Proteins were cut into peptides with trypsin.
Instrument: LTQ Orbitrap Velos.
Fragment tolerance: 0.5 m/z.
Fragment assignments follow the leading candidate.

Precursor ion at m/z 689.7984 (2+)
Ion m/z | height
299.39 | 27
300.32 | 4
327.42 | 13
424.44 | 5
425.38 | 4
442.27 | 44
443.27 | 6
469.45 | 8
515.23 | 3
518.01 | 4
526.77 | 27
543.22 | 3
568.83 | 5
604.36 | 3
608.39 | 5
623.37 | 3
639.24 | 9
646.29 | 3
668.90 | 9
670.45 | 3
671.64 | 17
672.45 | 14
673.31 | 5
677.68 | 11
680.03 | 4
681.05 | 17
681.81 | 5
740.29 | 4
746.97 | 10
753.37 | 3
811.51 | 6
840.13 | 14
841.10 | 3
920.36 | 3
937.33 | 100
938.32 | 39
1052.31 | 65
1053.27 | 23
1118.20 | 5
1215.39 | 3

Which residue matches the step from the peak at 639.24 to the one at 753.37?
The match is asparagine (N): gap 114.13, residue mass 114.04.

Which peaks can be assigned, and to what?
* 639.24 = y5
* 753.37 = y6
* 840.13 = y7
* 937.33 = y8
* 1052.31 = y9
* 526.77 = y9^2
* 442.27 = b3
* 740.29 = b6
* 1118.20 = b9
* 920.36 = y8-17
* 681.05 = p-18^2
* 443.27 = b3+i
* 841.10 = y7+i
* 938.32 = y8+i
* 1053.27 = y9+i

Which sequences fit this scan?
YYDPSNSQYNK - 99%

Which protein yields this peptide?
Vitellogenin (V9HZ14), residues 1981 to 1991 (other genes whose proteins hold it: 3).

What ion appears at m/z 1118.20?
The ion at m/z 1118.20 is b9, corresponding to the first 9 residues (YYDPSNSQY), charge 1+.